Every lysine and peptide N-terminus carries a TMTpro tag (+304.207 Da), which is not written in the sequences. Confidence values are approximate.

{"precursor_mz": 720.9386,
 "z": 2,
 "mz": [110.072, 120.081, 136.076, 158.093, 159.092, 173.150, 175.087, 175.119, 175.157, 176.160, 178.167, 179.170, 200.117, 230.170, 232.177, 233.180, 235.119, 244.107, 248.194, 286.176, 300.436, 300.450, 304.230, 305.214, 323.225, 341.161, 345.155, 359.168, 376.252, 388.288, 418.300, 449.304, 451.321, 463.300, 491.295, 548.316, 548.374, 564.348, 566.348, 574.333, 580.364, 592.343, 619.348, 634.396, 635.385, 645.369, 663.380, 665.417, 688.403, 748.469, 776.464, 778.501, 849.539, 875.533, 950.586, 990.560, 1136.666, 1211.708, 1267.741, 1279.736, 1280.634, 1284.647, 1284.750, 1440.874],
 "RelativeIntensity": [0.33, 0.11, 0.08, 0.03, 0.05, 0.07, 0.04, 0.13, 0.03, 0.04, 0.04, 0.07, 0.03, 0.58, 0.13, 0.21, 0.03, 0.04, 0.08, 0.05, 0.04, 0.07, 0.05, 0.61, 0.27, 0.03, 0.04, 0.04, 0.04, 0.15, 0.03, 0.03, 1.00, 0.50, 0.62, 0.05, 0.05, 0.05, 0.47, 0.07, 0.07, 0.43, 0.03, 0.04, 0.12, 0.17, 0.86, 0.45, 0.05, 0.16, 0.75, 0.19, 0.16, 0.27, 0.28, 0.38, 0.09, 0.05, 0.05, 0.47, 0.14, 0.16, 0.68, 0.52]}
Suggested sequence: WTAIVDK (confidence 99%)
PTMs: only the fixed ones
Calculated mass: 1439.8633 Da
Bond coverage: 6 of 6
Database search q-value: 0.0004
Source protein: Importin-7 (IPO7, O95373)
Protein positions: 126-132
Protein's organism: Homo sapiens
Residues whose order the peaks leave open: none
Fragment matches: W immonium = 159.092 | int TAI = 286.176 | whole tag = 305.214 | y1 = 451.321 | a1 = 463.300 | b1 = 491.295 | a2 = 564.348 | y2 = 566.348 | b2-H2O = 574.333 | b2 = 592.343 | a3 = 635.385 | b3-H2O = 645.369 | b3 = 663.380 | y3 = 665.417 | a4 = 748.469 | b4 = 776.464 | y4 = 778.501 | y5 = 849.539 | b5 = 875.533 | y6 = 950.586 | b6 = 990.560 | p = 1440.874

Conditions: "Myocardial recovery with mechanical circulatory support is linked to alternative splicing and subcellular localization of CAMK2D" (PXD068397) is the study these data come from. The sample derives from Homo sapiens. The peptides result from digestion with trypsin. The measurements were made on Q Exactive HF-X. Charge deconvolution was applied to those fragments whose charge was readable.